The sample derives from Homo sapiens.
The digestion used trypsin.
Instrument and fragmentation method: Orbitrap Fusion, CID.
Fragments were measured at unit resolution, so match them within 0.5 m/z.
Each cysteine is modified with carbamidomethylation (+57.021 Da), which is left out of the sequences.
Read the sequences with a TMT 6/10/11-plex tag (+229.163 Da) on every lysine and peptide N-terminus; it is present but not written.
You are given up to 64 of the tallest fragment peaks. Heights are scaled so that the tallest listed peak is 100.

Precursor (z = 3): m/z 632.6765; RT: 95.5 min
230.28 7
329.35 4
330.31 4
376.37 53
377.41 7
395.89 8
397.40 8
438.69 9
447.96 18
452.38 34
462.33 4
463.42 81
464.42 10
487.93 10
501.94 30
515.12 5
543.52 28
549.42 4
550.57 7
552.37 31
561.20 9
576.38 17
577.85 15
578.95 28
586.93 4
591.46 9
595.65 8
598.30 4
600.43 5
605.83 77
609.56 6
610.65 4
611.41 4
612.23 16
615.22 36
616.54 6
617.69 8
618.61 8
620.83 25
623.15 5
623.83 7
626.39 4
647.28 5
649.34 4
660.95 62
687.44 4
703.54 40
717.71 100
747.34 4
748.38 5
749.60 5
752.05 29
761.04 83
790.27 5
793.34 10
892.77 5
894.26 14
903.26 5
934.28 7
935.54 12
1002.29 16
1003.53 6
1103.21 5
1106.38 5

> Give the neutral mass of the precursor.
The calculation (m/z − 1.00728) × 3 returns 1895.008 Da.

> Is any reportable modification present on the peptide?
Yes, it is modified: oxidation on M3.

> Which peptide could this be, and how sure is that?
HFM(ox)ELVTCGLSK
How sure: 0.99

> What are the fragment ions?
y1 (376.37), y1 M+1 (377.41), y6-H2O++ (438.69), y6++ (447.96), b5++ (452.38), y2 (463.42), y2 M+1 (464.42), b6++ (501.94), b7-H2O++ (543.52), b7++ (552.37), y3 (576.38), b9++ (660.95), b10++ (717.71), b11-H2O++ (752.05), b11++ (761.04), b4 (790.27), y5 (793.34), y6 (894.26), b5 (903.26), b6 (1002.29)

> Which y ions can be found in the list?
y1, y2, y3, y5 and y6.

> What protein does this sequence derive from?
Small ribosomal subunit protein mS31 (MRPS31, Q92665), residues 349 to 360.

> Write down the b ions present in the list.
b4, b5, b6, b7, b9, b10 and b11.

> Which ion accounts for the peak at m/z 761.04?
The ion observed at m/z 761.04 is b11++. It represents the first 11 residues (HFMELVTCGLS), charge 2+.